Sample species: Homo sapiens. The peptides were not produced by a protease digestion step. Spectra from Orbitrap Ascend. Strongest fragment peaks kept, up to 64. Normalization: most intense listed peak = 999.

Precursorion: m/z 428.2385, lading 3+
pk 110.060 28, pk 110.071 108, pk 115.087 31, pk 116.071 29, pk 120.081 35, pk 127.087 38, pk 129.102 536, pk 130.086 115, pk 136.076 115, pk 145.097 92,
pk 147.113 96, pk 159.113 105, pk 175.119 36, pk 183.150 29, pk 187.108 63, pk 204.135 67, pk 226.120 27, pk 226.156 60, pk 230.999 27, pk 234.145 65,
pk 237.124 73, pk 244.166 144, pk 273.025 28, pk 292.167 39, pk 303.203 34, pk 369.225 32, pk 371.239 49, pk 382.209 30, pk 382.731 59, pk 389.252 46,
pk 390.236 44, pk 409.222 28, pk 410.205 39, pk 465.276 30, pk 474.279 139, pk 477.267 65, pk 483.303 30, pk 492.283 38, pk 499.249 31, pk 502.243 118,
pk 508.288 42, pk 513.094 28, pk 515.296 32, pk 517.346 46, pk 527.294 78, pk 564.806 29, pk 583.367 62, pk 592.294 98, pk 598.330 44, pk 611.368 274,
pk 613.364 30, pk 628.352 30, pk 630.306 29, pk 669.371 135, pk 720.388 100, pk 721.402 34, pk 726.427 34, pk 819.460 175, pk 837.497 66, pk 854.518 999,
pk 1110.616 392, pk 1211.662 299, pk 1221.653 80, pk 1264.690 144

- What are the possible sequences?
  ATYKVKDSSVGK, very strong

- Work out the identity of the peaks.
  129.102 y1-H2O; 1110.616 y10; 1211.662 y11; 819.460 y8; 474.279 y9++; 130.086 y1-NH3; 136.076 Y immonium; 720.388 y7; 592.294 y6; 147.113 y1; 145.097 a2; 204.135 y2; 477.267 y5; 187.108 y2-NH3; 390.236 y4; 492.283 int TYKV; 303.203 y3; 465.276 y9-H2O++

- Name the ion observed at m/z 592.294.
  Ion y6 is the peak at m/z 592.294: the last 6 residues (DSSVGK), charge 1+.

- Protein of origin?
  Protein AF1q (MLLT11, Q13015), residues 36 to 47.